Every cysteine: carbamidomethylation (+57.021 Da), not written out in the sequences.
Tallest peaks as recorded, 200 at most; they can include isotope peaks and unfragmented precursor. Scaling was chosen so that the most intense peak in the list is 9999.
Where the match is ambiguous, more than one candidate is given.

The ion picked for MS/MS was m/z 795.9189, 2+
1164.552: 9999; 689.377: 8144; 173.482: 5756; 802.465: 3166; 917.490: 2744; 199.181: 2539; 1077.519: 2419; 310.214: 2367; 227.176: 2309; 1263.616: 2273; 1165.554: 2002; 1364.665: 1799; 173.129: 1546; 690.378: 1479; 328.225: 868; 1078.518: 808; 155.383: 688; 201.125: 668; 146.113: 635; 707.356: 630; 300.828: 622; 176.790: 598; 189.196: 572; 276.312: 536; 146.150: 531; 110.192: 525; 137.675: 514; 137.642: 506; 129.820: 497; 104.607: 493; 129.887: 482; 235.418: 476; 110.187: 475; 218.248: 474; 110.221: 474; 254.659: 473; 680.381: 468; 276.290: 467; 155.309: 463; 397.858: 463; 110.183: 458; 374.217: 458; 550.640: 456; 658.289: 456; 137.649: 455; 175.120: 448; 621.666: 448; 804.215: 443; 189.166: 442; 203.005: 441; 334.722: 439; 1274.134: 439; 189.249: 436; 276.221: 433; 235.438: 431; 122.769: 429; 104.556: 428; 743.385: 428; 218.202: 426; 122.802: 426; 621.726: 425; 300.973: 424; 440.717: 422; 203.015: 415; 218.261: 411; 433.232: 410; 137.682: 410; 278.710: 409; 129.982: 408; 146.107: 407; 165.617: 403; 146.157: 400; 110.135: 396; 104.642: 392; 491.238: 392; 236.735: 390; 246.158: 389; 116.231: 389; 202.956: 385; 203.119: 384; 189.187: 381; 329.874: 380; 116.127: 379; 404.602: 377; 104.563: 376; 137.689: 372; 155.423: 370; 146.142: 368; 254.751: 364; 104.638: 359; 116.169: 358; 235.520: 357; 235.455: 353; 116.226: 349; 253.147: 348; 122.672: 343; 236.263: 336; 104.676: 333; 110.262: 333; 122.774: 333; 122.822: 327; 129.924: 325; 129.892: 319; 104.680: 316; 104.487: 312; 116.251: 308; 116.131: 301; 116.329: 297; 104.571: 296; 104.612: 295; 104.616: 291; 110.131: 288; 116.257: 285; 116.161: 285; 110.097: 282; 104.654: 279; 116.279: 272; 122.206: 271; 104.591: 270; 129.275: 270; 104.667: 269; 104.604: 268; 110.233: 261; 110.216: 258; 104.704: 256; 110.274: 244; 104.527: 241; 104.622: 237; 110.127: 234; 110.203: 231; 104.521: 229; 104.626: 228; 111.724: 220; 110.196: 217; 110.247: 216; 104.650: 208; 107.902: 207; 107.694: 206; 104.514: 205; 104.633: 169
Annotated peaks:
mz,ion
175.120,y1 +R
246.158,y2 +A
374.217,y3 +Q
689.377,y6 +PFA
802.465,y7 +L
917.490,y8 +D
1077.519,y9 +C
1164.552,y10 +S
1263.616,y11 +V
1364.665,y12 +T
227.176,b2 +IL
328.225,b3 +T
310.214,b3-H2O
199.181,a2
173.129,int. TV-CO
201.125,int. TV
690.378,y6 13C
1078.518,y9 13C
1165.554,y10 13C
Rank 1: ILTVSCDLPFAQAR
ID confidence: secure, 99%
Molecular formula: C70H115N19O21S; Calculated mass: 1589.8236 Da; Error: -0.2 ppm; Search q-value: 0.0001; From protein: Thiol peroxidase (tpX, Q72CQ5); Taxon: Nitratidesulfovibrio vulgaris; Measured neutral mass: 1589.823 Da; Order taken from the database: P9-A11

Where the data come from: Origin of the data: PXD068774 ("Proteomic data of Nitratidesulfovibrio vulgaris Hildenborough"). This sample is of Nitratidesulfovibrio vulgaris str. Hildenborough origin. Sample details: strain: Hildenborough DSM 644; material: whole cell pellet; treatment: no sulfamethoxazole; dose: 0 µM; medium: hydrogen, acetate, sulfate; time: day 31, late stationary phase; extract: tryptic digest of crude extract. Enzyme: trypsin. How were the spectra acquired? On Orbitrap Fusion, using HCD.